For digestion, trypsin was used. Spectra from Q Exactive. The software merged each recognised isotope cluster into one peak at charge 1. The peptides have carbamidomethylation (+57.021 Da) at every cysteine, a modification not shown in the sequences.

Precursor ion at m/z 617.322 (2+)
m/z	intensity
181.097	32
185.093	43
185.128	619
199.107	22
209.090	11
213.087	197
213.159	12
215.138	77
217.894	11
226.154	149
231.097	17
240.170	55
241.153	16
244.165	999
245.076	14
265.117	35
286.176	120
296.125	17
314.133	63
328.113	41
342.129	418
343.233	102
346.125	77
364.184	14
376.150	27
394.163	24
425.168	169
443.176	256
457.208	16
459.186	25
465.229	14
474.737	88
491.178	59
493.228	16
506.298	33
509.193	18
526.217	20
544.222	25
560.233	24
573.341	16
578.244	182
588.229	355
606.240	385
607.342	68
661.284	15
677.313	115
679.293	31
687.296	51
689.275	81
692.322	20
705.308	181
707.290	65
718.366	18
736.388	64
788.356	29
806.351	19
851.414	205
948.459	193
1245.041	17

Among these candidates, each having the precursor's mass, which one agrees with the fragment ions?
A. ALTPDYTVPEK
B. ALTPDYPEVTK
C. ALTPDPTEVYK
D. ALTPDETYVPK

(D)
The matched b and y ions number 6 for A, 6 for B, 6 for C and 10 for D.

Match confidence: 99%
Ions assigned: y2 = 244.165; y3 = 343.233; y4 = 506.298; y5 = 607.342; y6 = 736.388; y7 = 851.414; y8 = 948.459; y8^2 = 474.737; b2 = 185.128; b3 = 286.176; y2-18 = 226.154; int TP-18 = 181.097; int PD-28 = 185.093; int TP = 199.107; int PD = 213.087; int LT = 215.138; int ET = 231.097; int DE = 245.076; int TY = 265.117; int TPD-18 = 296.125; int TPD = 314.133; int DET-18 = 328.113; int PDE = 342.129; int DET = 346.125; int TYV = 364.184; int ETY-18 = 376.150; int ETY = 394.163; int TPDE = 443.176; int ETYV = 493.228; int PDETY = 606.240; int PDETYV = 705.308